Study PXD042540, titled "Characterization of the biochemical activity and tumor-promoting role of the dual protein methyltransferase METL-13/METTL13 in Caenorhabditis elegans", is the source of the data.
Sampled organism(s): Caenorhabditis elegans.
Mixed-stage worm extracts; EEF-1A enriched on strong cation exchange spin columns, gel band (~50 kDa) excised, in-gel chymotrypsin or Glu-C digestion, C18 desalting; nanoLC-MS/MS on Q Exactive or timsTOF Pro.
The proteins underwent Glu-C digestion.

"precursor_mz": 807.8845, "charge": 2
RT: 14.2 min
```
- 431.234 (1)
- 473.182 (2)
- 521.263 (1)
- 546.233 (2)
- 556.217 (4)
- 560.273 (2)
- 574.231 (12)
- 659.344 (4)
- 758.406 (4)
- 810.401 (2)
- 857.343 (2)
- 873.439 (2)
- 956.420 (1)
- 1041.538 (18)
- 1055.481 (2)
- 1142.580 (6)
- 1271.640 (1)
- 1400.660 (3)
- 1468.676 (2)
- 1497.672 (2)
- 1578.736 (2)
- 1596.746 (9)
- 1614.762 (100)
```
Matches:
* VDEETPADVVERQQ (confidence 99%)
Modified residues: none; Theoretical neutral mass: 1613.7533 Da; Mass error: +0.7 ppm; Bond coverage: 10 of 13; Source protein: Probable histone-binding protein lin-53 (lin-53, P90916); Protein positions: 404-417; Protein's organism: Caenorhabditis elegans
Labelled peaks:
* 431.23 = y3
* 473.18 = b4
* 521.26 = y9(2+)
* 546.23 = a5
* 556.22 = b5-18
* 560.27 = y4
* 574.23 = b5
* 659.34 = y5
* 758.41 = y6
* 857.34 = b8
* 873.44 = y7
* 956.42 = b9
* 1041.54 = y9
* 1055.48 = b10
* 1142.58 = y10
* 1271.64 = y11
* 1400.66 = y12
* 1468.68 = b13
* 1497.67 = y13-18